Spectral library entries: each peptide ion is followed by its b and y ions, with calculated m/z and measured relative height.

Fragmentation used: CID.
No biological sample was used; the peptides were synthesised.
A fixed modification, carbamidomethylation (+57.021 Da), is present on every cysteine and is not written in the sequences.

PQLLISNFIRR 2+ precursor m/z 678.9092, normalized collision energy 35
226.119 | 79 b2
331.220 | 4 y2
339.203 | 100 b3
396.727 | 3 y6++
444.304 | 5 y3
452.287 | 64 b4
453.269 | 21 y7++
509.811 | 12 y8++
565.371 | 28 b5
566.353 | 42 y9++
591.373 | 18 y4
630.383 | 40 y10++
652.403 | 29 b6
705.415 | 12 y5
766.446 | 4 b7
792.448 | 41 y6
905.532 | 26 y7
913.514 | 5 b8
1018.616 | 12 y8
1026.598 | 5 b9
1131.700 | 13 y9
1182.699 | 97 b10
1259.758 | 3 y10

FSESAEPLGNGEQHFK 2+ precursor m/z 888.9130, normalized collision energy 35
294.181 | 3 y2
431.240 | 3 y3
451.182 | 2 b4
458.717 | 2 y8++
515.259 | 2 y9++
522.219 | 2 b5
559.299 | 2 y4
563.786 | 4 y10++
628.307 | 3 y11++
651.262 | 7 b6
663.826 | 2 y12++
688.341 | 4 y5
707.341 | 7 y13++
742.326 | 3 b14++
745.363 | 9 y6
771.863 | 5 y14++
815.379 | 4 y15++
815.860 | 5 b15++
859.406 | 9 y7
861.399 | 14 b8
916.427 | 16 y8
918.420 | 1 b9
1029.511 | 3 y9
1032.463 | 1 b10
1126.564 | 100 y10
1218.527 | 1 b12
1255.607 | 14 y11
1326.644 | 3 y12
1346.586 | 2 b13
1413.676 | 2 y13
1483.645 | 3 b14
1630.713 | 3 b15

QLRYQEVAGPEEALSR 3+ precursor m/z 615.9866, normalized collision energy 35
199.629 | 1 b3++
223.640 | 1 y4++
262.151 | 10 y2
288.161 | 1 y5++
345.190 | 3 b5++
375.235 | 14 y3
398.251 | 4 b3
401.209 | 99 y7++
409.711 | 13 b6++
429.719 | 68 y8++
446.272 | 21 y4
459.246 | 64 b7++
465.238 | 39 y9++
494.764 | 82 b8++
514.772 | 35 y10++
523.275 | 76 b9++
561.314 | 9 b4
571.801 | 9 b10++
575.315 | 24 y5
579.293 | 11 y11++
636.323 | 4 b11++
643.323 | 1 y12++
689.373 | 2 b5
700.844 | 11 b12++
704.357 | 8 y6
724.854 | 2 y13++
736.362 | 16 b13++
792.904 | 20 b14++
801.410 | 82 y7
802.905 | 29 y14++
818.416 | 11 b6
836.420 | 7 b15++
858.432 | 100 y8
859.447 | 24 y15++
917.484 | 16 b7
929.469 | 57 y9
988.521 | 40 b8
1028.537 | 7 y10
1045.542 | 31 b9